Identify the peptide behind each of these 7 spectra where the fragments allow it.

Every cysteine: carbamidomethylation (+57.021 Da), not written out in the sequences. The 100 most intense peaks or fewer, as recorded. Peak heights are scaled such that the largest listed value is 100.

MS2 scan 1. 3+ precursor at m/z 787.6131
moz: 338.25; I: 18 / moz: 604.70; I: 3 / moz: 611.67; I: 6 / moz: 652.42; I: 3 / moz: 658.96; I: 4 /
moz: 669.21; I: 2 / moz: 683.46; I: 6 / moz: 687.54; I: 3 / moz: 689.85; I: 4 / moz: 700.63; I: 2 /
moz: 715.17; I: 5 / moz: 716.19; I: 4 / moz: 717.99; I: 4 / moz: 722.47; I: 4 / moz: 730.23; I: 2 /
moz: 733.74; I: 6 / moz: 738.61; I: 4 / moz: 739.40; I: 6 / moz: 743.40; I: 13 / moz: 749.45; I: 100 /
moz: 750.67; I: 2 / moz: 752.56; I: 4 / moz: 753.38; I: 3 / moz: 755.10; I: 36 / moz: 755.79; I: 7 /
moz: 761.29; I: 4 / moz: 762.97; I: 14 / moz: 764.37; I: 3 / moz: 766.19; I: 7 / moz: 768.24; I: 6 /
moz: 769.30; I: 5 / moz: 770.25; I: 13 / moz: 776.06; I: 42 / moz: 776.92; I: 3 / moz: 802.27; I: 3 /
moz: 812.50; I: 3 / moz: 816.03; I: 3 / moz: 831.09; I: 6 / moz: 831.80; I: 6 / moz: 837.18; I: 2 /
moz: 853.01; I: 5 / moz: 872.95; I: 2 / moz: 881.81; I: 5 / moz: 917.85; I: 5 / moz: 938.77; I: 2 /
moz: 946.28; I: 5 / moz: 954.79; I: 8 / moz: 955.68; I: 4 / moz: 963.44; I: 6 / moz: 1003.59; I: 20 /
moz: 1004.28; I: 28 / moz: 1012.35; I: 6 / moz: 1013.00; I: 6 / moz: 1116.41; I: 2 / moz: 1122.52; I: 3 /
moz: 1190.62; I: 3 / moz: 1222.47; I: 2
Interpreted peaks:
y2+ +YR 338.25
y8+ 1122.52
y12++ 770.25
b15++ 954.79
b16++ +D 1012.35
b16-H3PO4++ 963.44
b16-H2O++ 1003.59
y16-H3PO4++ or b16-NH3++ 1004.28
precursor-H3PO4+++ 755.10
Peptide candidates:
1. QKFHDS[Phospho]EGDDT[Phospho]EETEDYR 0.60
2. QKFHDS[Phospho]EGDDTEET[Phospho]EDYR 0.20
3. QKFHDSEGDDT[Phospho]EET[Phospho]EDYR 0.05

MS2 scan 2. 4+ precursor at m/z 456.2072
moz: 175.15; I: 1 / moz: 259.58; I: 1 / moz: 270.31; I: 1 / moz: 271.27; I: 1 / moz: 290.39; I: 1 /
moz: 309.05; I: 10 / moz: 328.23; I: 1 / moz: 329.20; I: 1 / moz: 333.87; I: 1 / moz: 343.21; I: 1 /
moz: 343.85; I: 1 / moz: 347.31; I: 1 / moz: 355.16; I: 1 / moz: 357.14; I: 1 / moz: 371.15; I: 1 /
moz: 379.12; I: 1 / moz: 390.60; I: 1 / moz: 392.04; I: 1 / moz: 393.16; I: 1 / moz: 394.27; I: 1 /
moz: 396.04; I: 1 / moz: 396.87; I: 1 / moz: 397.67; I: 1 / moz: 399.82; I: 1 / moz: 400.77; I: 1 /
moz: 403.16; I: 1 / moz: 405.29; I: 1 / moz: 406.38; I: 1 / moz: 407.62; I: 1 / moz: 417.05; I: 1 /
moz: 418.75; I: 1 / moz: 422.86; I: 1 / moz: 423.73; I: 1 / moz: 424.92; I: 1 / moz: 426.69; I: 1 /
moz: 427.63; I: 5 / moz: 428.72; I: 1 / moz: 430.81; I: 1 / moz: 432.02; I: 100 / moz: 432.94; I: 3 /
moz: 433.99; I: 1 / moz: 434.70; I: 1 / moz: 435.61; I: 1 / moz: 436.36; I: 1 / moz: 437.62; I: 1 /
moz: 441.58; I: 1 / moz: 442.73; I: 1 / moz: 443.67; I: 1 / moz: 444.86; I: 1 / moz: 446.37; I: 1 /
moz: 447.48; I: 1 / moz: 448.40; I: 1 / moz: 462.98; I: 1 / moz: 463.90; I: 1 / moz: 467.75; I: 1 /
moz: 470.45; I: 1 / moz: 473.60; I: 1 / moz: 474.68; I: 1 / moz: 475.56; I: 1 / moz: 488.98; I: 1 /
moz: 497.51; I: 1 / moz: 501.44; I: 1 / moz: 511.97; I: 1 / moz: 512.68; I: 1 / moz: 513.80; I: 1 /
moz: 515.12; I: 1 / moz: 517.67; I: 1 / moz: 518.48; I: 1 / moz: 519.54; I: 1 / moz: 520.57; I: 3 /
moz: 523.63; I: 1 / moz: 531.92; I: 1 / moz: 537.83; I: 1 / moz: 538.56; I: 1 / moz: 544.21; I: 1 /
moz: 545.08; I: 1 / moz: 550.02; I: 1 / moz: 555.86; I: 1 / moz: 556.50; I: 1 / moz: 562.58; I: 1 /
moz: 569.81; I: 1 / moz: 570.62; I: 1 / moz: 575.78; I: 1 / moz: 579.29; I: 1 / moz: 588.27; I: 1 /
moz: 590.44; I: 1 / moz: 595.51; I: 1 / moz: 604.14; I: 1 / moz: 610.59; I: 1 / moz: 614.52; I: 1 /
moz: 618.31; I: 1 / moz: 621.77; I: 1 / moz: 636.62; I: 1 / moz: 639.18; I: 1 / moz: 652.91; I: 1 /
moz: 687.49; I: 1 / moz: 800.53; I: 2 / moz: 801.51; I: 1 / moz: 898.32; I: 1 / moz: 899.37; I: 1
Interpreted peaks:
y7+++ 309.05
y8++ +D 520.57
precursor-H3PO4++++ 432.02
Peptide candidates:
1. LRCDS[Phospho]ADLRHDIDR 0.90

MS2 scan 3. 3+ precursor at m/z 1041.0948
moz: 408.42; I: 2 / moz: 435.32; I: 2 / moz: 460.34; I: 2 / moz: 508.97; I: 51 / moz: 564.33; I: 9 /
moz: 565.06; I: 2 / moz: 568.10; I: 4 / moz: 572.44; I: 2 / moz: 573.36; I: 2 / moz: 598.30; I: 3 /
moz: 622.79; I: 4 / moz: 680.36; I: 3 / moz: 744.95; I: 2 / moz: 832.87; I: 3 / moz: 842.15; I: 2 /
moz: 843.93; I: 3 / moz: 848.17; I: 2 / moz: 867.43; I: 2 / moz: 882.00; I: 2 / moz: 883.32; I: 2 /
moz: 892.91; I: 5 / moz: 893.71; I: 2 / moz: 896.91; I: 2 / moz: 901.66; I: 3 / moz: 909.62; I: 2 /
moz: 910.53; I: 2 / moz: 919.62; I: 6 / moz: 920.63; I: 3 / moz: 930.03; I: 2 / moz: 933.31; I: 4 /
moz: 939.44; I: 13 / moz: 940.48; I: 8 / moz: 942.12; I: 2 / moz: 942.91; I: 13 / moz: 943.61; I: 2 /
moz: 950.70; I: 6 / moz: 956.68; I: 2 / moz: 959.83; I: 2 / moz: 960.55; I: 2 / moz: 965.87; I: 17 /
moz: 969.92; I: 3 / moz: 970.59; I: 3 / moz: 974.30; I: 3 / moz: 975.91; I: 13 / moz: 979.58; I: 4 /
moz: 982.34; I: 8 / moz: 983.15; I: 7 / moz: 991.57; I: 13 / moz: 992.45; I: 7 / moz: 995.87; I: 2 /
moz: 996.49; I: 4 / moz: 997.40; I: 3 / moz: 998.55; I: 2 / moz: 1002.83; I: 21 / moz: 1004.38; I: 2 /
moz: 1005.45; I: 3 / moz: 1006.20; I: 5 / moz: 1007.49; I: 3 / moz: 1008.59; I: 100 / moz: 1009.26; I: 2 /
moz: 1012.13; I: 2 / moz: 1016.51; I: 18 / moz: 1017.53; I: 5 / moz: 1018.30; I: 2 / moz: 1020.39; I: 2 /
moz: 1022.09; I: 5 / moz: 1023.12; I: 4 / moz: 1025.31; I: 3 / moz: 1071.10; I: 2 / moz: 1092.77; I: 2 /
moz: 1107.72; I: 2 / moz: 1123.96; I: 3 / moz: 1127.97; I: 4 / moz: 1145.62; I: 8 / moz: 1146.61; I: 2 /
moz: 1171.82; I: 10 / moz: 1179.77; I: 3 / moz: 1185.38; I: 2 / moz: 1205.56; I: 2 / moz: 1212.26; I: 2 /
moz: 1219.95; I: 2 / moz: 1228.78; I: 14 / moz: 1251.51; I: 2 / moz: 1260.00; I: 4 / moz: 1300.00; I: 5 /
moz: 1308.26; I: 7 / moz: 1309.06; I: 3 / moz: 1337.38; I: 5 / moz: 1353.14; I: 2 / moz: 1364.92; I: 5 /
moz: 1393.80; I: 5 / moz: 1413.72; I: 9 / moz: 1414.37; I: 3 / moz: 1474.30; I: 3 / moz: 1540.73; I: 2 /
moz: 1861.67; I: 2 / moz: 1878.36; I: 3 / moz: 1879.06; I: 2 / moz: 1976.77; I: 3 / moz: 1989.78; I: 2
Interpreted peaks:
y3+ +LFR 435.32
y4+ +H 572.44
y7+ +PSY 919.62
y7++ 460.34
y8+ +P 1016.51
y8++ 508.97
y9+ +E 1145.62
y14++ 892.91
y15++ +D 950.70
y17++ +LQ 1071.10
y18++ +N 1127.97
y19++ +S 1171.82
y20++ +N 1228.78
y23++ +PLC 1413.72
y23+++ 942.91
b8+ 867.43
b15++ 882.00
b16++ +D 939.44
b17+ +V 1976.77
b25++ 1474.30
y9-H2O++ 564.33
y14-H3PO4++ 843.93
y17-H3PO4++ 1022.09
y20-H3PO4++ 1179.77
b9-H3PO4+ 883.32
b10-H3PO4+ 996.49
b11-NH3+ 1205.56
b15-H3PO4++ 832.87
b18-H3PO4++ 1004.38
y16-H3PO4++ or y24-H3PO4+++ 965.87
precursor-H3PO4+++ 1008.59
y7+ isotope 920.63
b10-H3PO4+ isotope 997.40
y8+ isotope 1017.53
y9+ isotope 1146.61
Peptide candidates:
1. AGS[Phospho]PLCNSNLQDS[Phospho]EEDVEPPSYHLFR 0.99

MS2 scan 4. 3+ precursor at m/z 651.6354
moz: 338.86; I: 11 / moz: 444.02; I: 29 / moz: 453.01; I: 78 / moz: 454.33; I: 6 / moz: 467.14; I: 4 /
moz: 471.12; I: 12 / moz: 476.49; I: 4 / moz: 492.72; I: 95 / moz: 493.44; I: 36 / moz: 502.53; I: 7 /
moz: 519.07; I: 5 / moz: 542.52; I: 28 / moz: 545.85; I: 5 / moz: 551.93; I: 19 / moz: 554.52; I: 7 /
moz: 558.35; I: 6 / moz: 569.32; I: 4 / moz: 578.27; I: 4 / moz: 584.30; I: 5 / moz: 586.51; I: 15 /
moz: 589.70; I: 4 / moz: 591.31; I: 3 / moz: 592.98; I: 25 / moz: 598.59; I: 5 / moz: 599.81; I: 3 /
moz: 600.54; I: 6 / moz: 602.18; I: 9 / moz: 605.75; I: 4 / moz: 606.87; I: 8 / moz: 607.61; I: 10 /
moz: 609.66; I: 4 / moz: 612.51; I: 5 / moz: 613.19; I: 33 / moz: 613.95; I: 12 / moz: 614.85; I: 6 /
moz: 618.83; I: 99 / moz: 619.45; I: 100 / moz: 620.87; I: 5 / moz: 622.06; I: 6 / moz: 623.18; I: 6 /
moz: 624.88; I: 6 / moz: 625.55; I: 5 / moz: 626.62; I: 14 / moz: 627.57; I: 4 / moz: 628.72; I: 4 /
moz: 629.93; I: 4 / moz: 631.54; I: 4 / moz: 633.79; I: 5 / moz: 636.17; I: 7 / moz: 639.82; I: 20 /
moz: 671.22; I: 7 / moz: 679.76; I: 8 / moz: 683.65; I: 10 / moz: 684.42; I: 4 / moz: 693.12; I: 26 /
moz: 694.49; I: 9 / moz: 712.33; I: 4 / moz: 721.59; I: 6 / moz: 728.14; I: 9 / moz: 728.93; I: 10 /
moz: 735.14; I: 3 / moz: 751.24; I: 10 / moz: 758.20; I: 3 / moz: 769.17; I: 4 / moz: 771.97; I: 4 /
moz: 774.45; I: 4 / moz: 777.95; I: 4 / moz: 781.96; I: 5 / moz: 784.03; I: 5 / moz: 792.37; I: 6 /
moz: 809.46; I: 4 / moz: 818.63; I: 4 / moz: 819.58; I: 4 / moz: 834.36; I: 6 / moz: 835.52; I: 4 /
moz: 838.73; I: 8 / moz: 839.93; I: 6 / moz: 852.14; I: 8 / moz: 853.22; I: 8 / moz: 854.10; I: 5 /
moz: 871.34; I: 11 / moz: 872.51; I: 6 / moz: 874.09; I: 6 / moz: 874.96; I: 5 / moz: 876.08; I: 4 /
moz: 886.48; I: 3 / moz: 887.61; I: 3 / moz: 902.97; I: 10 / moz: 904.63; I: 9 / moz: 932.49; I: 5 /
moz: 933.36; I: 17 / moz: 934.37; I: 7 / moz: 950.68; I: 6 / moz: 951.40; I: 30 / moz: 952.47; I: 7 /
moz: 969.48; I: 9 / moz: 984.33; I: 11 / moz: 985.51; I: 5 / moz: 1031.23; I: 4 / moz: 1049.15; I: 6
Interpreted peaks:
y5+ 607.61
y6+ +S[Phospho] 774.45
y8+ +PL 984.33
y8++ 492.72
y9++ +V 542.52
y10++ +T 592.98
y12++ +SL 693.12
y16++ 933.36
b9+ 969.48
y6-H3PO4++ 338.86
y8-H3PO4+ 886.48
b5-H3PO4+ 471.12
b7-H2O+ 751.24
b9-H3PO4+ 871.34
b9-H2O+ 951.40
precursor-H3PO4+++ 619.45
b9-H3PO4+ isotope 872.51
b9-H2O+ isotope 952.47
Peptide candidates:
1. SDS[Phospho]QASLTVPLS[Phospho]PHVVR 0.80
2. S[Phospho]DSQASLTVPLS[Phospho]PHVVR 0.15

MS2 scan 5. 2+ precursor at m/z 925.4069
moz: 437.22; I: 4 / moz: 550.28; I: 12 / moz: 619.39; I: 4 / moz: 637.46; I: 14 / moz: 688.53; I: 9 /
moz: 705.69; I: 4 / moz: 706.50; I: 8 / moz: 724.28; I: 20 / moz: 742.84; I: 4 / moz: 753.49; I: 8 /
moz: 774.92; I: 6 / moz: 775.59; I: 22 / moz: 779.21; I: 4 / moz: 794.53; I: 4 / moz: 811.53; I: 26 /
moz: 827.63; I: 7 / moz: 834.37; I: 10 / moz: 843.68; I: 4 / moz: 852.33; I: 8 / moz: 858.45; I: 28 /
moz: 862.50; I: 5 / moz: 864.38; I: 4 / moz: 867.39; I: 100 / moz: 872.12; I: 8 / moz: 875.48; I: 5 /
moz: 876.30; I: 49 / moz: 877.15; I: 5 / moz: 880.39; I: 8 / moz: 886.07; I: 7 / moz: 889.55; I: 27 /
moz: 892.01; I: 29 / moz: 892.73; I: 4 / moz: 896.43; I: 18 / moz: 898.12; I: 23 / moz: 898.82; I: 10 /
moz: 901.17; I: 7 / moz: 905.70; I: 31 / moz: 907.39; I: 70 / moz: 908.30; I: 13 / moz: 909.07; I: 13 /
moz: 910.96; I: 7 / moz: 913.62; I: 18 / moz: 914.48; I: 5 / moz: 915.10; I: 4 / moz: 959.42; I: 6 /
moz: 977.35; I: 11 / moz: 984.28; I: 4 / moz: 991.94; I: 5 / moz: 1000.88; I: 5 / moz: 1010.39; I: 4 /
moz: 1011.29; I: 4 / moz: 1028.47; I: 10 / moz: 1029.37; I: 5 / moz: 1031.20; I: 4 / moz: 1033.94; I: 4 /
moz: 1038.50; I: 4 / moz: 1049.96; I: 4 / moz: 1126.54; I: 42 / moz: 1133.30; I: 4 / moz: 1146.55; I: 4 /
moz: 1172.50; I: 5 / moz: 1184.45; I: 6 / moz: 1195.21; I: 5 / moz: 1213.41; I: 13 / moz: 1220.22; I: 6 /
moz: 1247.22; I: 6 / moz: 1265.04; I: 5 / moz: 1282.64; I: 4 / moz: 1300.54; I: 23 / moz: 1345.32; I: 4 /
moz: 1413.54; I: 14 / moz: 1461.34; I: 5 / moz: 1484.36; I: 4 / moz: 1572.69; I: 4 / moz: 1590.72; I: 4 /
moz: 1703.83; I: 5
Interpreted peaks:
y6+ 775.59
y9+ +PSS[Phospho] 1126.54
y10+ +S 1213.41
y11+ +S 1300.54
y12+ +L 1413.54
y13++ +A 742.84
y14++ +H 811.53
b4+ 437.22
b5+ +L 550.28
b6+ +S 637.46
b7+ +S 724.28
b11+ 1172.50
b14+ +CEE 1590.72
b15+ +I 1703.83
y9-H3PO4+ 1028.47
b6-H2O+ 619.39
b7-H2O+ 706.50
b10-H3PO4+ 977.35
b14-H2O+ 1572.69
a9+ 880.39
precursor-H3PO4++ 876.30
Peptide candidates:
1. LDHALSSPSS[Phospho]PCEEIK 0.75
2. LDHALSSPS[Phospho]SPCEEIK 0.25

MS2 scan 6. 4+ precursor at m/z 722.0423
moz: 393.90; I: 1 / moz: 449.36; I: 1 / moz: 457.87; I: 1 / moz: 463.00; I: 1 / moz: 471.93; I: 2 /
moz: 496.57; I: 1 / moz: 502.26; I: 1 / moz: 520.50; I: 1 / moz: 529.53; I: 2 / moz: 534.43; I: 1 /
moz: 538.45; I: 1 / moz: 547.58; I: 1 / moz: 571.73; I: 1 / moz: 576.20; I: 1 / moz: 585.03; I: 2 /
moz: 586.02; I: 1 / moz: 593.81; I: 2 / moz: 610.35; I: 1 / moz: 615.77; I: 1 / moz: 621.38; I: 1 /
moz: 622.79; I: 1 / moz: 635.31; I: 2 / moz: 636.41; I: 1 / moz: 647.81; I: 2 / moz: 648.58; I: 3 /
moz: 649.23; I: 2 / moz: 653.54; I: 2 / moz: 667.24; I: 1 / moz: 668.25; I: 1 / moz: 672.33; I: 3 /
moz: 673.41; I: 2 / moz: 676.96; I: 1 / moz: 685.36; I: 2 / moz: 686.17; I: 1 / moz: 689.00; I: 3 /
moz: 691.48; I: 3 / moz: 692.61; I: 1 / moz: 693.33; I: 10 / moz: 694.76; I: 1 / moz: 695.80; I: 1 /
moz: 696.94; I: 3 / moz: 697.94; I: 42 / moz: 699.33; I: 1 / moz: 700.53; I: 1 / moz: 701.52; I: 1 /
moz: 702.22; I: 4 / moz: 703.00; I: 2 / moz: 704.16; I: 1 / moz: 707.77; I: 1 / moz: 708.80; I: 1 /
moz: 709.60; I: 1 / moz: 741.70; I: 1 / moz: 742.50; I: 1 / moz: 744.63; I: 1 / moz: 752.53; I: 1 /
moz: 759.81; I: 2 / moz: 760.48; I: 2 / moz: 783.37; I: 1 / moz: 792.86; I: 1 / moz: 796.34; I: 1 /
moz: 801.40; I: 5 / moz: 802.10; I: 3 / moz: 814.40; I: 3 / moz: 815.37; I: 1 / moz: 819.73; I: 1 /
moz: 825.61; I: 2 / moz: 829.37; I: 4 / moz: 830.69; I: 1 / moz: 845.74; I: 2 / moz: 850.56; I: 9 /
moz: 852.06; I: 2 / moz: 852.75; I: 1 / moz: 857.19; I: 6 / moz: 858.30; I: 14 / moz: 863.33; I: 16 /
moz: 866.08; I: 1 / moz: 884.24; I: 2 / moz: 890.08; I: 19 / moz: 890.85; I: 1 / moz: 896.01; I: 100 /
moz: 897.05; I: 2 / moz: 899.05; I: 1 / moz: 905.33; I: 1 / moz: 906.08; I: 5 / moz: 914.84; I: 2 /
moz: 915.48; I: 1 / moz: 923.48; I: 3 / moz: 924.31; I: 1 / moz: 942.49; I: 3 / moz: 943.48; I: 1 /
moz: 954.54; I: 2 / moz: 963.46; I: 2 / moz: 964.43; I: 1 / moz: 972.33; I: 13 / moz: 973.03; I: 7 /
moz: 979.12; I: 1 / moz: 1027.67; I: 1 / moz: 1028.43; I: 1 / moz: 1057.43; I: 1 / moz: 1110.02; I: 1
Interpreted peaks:
y11++ 702.22
y12++ +D 759.81
y13++ +T[Phospho] 850.56
y15++ +DE 972.33
y16+++ +Q 691.48
y20+++ 858.30
y21+++ +L 896.01
b8+ 942.49
b9++ +D 529.53
b14++ 857.19
y13-H3PO4++ 801.40
y15-H3PO4++ 923.48
y21-H3PO4+++ 863.33
y21-H2O+++ or y21-NH3+++ 890.08
precursor-H3PO4++++ 697.94
b8+ isotope 943.48
Peptide candidates:
1. SLLSHEFQDET[Phospho]DTEEETLYSS[Phospho]KH 0.15
2. SLLSHEFQDET[Phospho]DTEEETLYS[Phospho]SKH 0.15
3. SLLSHEFQDET[Phospho]DTEEET[Phospho]LYSSKH 0.15
4. SLLSHEFQDETDTEEETLYS[Phospho]S[Phospho]KH 0.10

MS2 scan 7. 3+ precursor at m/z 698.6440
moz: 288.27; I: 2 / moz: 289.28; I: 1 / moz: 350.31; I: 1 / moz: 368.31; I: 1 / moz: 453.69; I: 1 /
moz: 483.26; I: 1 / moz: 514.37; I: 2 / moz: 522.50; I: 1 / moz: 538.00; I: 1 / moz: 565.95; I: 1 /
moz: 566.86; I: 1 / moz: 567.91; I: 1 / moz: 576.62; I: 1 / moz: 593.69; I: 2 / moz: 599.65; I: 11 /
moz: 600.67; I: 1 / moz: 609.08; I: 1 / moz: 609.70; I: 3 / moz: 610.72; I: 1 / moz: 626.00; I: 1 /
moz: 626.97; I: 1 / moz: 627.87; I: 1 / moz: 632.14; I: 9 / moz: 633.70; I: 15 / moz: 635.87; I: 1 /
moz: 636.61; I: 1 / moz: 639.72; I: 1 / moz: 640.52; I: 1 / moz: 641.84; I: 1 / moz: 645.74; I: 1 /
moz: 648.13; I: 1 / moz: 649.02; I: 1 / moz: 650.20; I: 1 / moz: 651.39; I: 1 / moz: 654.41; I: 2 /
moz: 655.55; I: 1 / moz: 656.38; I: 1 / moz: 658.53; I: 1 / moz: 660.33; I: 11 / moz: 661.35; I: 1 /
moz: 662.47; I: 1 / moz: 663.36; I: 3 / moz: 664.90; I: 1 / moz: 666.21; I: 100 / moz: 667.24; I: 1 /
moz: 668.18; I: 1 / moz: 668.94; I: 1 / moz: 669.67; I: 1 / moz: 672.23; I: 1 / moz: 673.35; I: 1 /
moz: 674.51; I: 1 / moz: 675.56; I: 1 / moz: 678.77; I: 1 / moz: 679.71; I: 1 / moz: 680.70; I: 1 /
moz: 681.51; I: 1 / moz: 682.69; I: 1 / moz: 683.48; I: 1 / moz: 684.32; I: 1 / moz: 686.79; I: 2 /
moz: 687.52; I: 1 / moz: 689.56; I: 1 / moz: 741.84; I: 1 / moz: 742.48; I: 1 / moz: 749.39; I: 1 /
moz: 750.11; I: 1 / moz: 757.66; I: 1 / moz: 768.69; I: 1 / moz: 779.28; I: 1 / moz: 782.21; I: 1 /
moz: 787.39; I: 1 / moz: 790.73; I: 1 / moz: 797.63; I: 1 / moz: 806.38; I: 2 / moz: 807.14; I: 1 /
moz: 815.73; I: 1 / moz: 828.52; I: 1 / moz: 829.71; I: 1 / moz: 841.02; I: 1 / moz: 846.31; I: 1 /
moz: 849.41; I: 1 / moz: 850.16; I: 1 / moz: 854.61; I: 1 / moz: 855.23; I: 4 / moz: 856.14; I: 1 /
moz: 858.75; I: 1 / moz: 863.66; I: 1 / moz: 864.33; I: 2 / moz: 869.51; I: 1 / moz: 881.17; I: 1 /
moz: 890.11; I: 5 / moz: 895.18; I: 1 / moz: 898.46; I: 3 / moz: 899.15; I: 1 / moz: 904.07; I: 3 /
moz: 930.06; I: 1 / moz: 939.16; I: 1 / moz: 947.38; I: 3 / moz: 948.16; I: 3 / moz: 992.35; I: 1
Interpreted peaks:
y11++ 609.70
y16+++ 632.14
b11++ 633.70
b16++ 904.07
y16-H3PO4++ 898.46
y16-H3PO4+++ 599.65
precursor-H3PO4+++ 666.21
Peptide candidates:
1. TVS[Phospho]DNS[Phospho]LSSSKEGKPELR 0.20
2. TVS[Phospho]DNSLSSS[Phospho]KEGKPELR 0.20
3. TVS[Phospho]DNSLSS[Phospho]SKEGKPELR 0.20
4. TVS[Phospho]DNSLS[Phospho]SSKEGKPELR 0.20

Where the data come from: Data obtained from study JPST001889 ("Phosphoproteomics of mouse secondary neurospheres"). Organism of origin: Mus musculus. Proteins extracted from secondary neurospheres, digested, phosphopeptides enriched by HAMMOC (hydroxy acid-modified metal oxide chromatography), label-free nanoLC-MS/MS on LTQ Orbitrap, Mascot search, phosphopeptide peak areas clustered. Enzyme: trypsin. The instrument used was LTQ Orbitrap. Expect fragment mass errors of up to 0.5 m/z.